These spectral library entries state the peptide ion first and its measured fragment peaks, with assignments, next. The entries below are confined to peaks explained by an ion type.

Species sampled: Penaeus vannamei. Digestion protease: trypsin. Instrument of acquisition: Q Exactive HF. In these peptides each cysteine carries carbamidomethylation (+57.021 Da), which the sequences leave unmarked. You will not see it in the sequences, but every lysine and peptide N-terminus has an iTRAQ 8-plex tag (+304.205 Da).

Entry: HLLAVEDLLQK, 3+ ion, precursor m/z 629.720
101.071:8.30 "imm. Q"
110.071:34.78 "imm. H"
171.113:8.57 "int(AV)"
199.181:17.11 "int(LL-CO)"
201.123:8.01 "int(VE-CO)"
221.638:20.80 "b(1) 2+"
227.176:11.69 "int(LL)"
229.117:9.45 "int(VE)"
278.180:45.19 "b(2) 2+"
334.721:37.55 "b(3) 2+"
370.241:90.15 "b(4) 2+"
419.775:21.30 "b(5) 2+"
442.269:43.63 "b(1)"
451.315:88.67 "y(1)"
484.299:11.35 "b(6) 2+"
541.809:100.00 "b(7) 2+"
555.357:25.43 "b(2)"
561.361:16.46 "y(2)-H2O"
562.349:43.24 "y(2)-NH3"
579.374:35.90 "y(2)"
668.442:21.95 "b(3)"
692.459:22.52 "y(3)"
739.477:23.30 "b(4)"
838.550:8.01 "b(5)"
1082.612:24.68 "b(7)"
Assignment confidence: high

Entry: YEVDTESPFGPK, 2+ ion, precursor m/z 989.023
136.075:66.03 "imm. Y"
440.278:35.70 "a(1)"
451.314:92.66 "y(1)"
468.273:91.99 "b(1)"
548.369:100.00 "y(2)"
569.318:21.70 "a(2)"
597.316:85.56 "b(2)"
605.390:57.87 "y(3)"
696.385:39.78 "b(3)"
811.412:64.35 "b(4)"
849.512:61.47 "y(5)"
936.546:26.32 "y(6)"
1041.502:35.99 "b(6)"
1110.526:38.10 "b(7)-H2O"
1128.537:38.29 "b(7)"
1166.632:21.67 "y(8)"
1372.662:21.75 "b(9)"
Assignment confidence: high